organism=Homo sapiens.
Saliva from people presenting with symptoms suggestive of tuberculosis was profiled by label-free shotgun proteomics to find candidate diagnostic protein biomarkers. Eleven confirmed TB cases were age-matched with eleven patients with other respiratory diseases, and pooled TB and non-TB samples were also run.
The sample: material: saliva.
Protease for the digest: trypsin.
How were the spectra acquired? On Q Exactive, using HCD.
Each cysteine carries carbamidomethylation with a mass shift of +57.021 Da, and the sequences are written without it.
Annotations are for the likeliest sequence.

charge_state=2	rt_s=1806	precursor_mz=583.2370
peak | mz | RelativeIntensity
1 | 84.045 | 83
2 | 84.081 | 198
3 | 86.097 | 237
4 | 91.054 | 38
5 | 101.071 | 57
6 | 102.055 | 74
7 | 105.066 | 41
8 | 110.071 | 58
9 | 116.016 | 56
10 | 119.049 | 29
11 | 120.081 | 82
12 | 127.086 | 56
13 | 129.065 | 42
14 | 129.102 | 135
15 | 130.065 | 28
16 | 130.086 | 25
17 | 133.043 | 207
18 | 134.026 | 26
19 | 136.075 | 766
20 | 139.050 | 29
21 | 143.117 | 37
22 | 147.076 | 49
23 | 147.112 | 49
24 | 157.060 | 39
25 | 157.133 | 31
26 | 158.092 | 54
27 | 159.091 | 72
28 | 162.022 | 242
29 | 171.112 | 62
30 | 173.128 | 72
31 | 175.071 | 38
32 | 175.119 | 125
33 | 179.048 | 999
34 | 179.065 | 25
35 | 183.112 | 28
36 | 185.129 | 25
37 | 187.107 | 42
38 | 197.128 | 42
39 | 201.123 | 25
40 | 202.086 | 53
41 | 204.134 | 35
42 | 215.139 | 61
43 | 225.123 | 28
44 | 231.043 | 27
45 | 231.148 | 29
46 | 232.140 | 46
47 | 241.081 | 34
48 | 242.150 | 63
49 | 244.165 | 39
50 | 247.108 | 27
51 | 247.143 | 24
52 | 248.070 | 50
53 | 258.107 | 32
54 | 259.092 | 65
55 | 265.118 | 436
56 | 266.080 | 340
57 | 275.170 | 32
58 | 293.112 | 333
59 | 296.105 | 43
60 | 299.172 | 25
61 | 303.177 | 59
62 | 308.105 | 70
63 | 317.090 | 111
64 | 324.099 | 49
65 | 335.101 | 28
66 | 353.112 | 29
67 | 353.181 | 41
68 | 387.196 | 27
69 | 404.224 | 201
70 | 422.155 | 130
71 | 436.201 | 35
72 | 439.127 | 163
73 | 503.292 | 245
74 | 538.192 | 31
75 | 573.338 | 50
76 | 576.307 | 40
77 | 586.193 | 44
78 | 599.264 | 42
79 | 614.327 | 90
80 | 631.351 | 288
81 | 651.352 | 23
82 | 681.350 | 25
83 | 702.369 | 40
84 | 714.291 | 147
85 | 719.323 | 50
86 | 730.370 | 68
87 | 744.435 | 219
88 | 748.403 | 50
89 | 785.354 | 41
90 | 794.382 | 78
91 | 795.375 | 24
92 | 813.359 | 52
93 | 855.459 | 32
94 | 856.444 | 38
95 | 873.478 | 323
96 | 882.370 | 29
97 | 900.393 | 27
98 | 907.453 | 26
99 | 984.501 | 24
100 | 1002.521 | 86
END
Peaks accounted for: 179.048 y(1) +C; 266.080 y(2) +S; 353.112 y(3) +S; 436.201 b(3) +KFC; 599.264 b(4) +Y; 714.291 b(5) +D; 813.359 b(6) +V; 900.393 b(7) +S; 248.070 y(2)-H2O; 335.101 y(3)-H2O; 439.127 internal CYD; 538.192 internal CYDV; 586.193 internal FCYD; 84.081 immonium K-NH3; 120.081 immonium F; 133.043 immonium C(cam); 136.075 immonium Y
Proposed peptides:
1. KFCYDVSSC (99%)
PTMs: only the fixed ones | Precursor error: +1.3 ppm | Intensity explained: 35% | Cleavages seen: 6 of 8 | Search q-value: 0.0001 | Observed mass: 1164.459 Da | Stretches of unproven order: K1-C3